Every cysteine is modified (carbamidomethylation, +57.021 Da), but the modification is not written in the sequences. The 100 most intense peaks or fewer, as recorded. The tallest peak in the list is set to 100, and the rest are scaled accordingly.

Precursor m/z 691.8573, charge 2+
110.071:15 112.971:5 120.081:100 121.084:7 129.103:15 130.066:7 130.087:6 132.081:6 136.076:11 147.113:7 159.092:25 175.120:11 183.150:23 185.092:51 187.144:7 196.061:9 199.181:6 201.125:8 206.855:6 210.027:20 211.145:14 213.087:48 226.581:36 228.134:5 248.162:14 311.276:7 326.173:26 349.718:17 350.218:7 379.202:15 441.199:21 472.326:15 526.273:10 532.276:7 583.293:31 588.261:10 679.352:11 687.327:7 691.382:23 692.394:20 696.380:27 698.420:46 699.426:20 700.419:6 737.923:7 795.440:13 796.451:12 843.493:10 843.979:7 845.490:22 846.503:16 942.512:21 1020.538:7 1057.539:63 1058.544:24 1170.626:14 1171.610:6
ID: N[Deamidated]PIDFVLGFMTK (strong, 95%)
Modified residues: deamidation on N1
Chemical formula: C65H99N13O18S
Theoretical neutral mass: 1381.6952 Da
Bond coverage: 10 of 11
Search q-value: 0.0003
Observed mass: 1381.700 Da
Fragment annotation: 147.113 -> y1; 248.162 -> y2; 379.202 -> y3; 526.273 -> y4; 583.293 -> y5; 696.380 -> y6; 795.440 -> y7; 942.512 -> y8; 1057.539 -> y9; 1170.626 -> y10; 213.087 -> b2; 326.173 -> b3; 441.199 -> b4; 588.261 -> b5; 687.327 -> b6; 129.103 -> y1-H2O; 130.087 -> y1-NH3; 679.352 -> y6-NH3; 196.061 -> b2-NH3; 185.092 -> a2; 183.150 -> int PI-CO; 211.145 -> int PI; 120.081 -> immonium F; 121.084 -> immonium F isotope; 1058.544 -> y9 isotope

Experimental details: Organism of origin: Arabidopsis thaliana. Recorded for this sample: strain: Col-0; genotype: wild type; treatment: 15N metabolic labelling. Protein digestion was performed with trypsin. Fragment spectra were generated by HCD and measured on Orbitrap Exploris 240.